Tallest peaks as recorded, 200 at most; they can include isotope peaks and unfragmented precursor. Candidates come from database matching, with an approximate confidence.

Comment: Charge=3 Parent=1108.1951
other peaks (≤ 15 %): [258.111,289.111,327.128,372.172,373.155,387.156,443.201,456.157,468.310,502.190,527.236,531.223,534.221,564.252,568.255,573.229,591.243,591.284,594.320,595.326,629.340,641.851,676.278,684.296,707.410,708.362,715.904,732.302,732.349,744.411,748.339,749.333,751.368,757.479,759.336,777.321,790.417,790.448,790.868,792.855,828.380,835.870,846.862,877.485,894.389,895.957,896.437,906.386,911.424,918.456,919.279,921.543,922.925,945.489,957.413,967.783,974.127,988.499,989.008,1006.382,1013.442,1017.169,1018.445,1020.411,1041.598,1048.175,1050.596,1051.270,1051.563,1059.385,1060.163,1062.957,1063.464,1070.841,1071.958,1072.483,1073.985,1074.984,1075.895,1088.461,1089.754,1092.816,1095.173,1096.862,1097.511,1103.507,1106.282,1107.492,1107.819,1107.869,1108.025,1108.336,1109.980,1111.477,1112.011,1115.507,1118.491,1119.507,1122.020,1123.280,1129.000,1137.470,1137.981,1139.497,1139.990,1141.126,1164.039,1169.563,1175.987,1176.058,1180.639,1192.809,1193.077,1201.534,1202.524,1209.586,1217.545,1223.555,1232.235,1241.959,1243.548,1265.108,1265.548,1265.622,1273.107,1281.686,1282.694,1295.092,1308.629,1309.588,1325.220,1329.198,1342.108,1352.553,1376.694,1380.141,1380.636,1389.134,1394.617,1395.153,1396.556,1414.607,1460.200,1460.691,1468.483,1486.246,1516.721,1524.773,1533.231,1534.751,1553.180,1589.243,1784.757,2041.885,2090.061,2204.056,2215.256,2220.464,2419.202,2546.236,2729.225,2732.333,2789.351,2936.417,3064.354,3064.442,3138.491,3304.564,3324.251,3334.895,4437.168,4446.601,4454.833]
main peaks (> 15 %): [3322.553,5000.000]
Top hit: DAAEFGWQNVDNGKHDWATMQTLIGNYIK, probability 0.60; or something unlisted, probability 0.40
Neutral mass: 3321.563 Da
What each peak is:
258.111 b3
387.156 b4
534.221 b5
573.229 b6-H2O
591.243 b6
594.320 y5
595.326 y5 iso1
707.410 y6
777.321 b7
895.957 y15²⁺
921.543 y8
988.499 y17²⁺
989.008 y17²⁺ iso1
1062.957 b19-H2O²⁺
1063.464 b19-H2O²⁺ iso1
1071.958 b19²⁺
1118.491 b10
1137.470 b20²⁺
1137.981 b20²⁺ iso1
1180.639 y10
1201.534 b21²⁺
1209.586 y21²⁺
1243.548 b22-NH3²⁺
1265.108 y22-NH3²⁺
1281.686 y11
1282.694 y11 iso1
1395.153 y24²⁺
1460.200 y25-NH3²⁺
1460.691 y25-NH3²⁺ iso1
1533.231 y26²⁺
1784.757 b16
2041.885 b18
2090.061 y18
2546.236 y22
2729.225 b24
2732.333 y23
2789.351 y24
2936.417 y25
3322.553 precursor

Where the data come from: Sample species: Adineta vaga. Conditions of this sample: material: whole animal soluble protein extract. Enzyme: trypsin. Measured on timsTOF Pro.